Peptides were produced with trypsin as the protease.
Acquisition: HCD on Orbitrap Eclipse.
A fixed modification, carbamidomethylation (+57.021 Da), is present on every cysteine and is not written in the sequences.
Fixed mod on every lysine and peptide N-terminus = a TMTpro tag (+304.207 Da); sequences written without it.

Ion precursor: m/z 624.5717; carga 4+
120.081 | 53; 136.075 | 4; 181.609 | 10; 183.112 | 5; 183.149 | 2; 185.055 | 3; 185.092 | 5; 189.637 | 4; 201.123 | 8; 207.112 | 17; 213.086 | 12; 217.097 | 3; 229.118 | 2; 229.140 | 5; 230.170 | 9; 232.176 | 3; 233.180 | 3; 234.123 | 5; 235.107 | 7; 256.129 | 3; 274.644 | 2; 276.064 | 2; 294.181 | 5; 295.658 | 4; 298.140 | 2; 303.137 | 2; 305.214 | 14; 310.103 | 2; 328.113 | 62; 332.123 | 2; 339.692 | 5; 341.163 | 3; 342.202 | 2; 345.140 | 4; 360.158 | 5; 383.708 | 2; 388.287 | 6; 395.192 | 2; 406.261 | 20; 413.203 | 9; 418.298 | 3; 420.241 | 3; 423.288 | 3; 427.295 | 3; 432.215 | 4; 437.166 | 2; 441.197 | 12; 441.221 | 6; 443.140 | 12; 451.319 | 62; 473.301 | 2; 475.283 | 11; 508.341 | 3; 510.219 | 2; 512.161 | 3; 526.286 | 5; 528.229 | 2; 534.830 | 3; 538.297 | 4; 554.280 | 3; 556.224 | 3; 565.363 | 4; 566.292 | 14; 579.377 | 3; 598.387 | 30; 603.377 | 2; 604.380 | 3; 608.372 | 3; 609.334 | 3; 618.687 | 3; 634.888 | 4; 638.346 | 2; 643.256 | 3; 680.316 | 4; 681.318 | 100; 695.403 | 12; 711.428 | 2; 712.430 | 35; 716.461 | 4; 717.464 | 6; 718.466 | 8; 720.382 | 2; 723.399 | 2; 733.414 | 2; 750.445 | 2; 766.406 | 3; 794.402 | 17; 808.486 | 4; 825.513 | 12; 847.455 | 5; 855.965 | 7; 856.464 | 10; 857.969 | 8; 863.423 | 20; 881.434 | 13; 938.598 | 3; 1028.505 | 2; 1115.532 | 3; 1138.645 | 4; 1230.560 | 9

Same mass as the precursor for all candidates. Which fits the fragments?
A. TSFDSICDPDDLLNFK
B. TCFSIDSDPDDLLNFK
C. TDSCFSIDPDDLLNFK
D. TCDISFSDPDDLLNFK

The answer is D.

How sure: 99%
Peak annotations: imm F = 120.081 | int. IS-H2O = 183.112 | int. DP-CO = 185.092 | int. IS = 201.123 | int. SF-CO = 207.112 | int. DP = 213.086 | int. SF-H2O = 217.097 | int. DI = 229.118 | int. SF = 235.107 | int. CD = 276.064 | tag ion = 305.214 | int. DPD = 328.113 | int. DLL = 342.202 | b1 = 406.261 | int. SFSD = 437.166 | int. PDDL = 441.197 | int. DPDD = 443.140 | y1 = 451.319 | a2 = 538.297 | int. PDDLL = 554.280 | b2 = 566.292 | y2 = 598.387 | b3 = 681.318 | y3-NH3 = 695.403 | y3 = 712.430 | a4 = 766.406 | b4 = 794.402 | y4-NH3 = 808.486 | y4 = 825.513 | b5-H2O = 863.423 | b5 = 881.434 | y5 = 938.598 | b6 = 1028.505 | b7 = 1115.532 | b8 = 1230.560